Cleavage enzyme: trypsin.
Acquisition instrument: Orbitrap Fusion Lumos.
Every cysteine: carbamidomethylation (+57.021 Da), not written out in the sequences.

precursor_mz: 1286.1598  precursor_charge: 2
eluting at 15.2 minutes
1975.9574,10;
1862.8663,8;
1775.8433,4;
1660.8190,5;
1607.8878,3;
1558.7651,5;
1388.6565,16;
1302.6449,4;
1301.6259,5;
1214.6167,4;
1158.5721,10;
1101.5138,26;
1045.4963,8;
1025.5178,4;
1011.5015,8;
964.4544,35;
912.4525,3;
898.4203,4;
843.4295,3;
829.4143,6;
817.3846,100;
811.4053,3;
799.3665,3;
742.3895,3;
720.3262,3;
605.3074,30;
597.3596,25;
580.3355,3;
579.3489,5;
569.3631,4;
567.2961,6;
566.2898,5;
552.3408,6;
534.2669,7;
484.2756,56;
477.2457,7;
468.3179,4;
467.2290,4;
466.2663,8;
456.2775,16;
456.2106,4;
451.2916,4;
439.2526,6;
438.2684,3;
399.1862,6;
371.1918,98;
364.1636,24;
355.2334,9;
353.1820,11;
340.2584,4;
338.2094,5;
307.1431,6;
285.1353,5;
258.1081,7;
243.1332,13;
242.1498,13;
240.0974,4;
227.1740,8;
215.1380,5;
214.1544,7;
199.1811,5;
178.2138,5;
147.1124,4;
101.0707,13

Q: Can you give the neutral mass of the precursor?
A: Result 2570.305 Da; calc: (m/z − 1.00728) × 2.

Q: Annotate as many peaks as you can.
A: y1 +K at 147.1124; y2 +C at 307.1431; y3 +G at 364.1636; y4 +I at 477.2457; y5 +G at 534.2669; y6 +A at 605.3074; y7 +D at 720.3262; y8 +P at 817.3846; y9 +F at 964.4544; y10 +H at 1101.5138; y12 +SL at 1301.6259; y13 +S at 1388.6565; y15 +GI at 1558.7651; b2 +LE at 243.1332; b3 +Q at 371.1918; b4 +L at 484.2756; b5 +I at 597.3596; b3-H2O at 353.1820; b4-H2O at 466.2663; b5-H2O at 579.3489; b5-NH3 at 580.3355; a2 at 215.1380; a4 at 456.2775; a5 at 569.3631; int LI-CO at 199.1811; int QL-CO at 214.1544; int LI at 227.1740; int EQ-H2O at 240.0974; int QL at 242.1498; int EQ at 258.1081; int HF at 285.1353; int LIL at 340.2584; int QLI at 355.2334; int QLIL at 468.3179; imm. Q at 101.0707

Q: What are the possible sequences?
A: LEQLILSDTGISSLHFPDAGIGCK
Conf.: confident, 99%

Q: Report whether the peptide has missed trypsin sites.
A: There are none.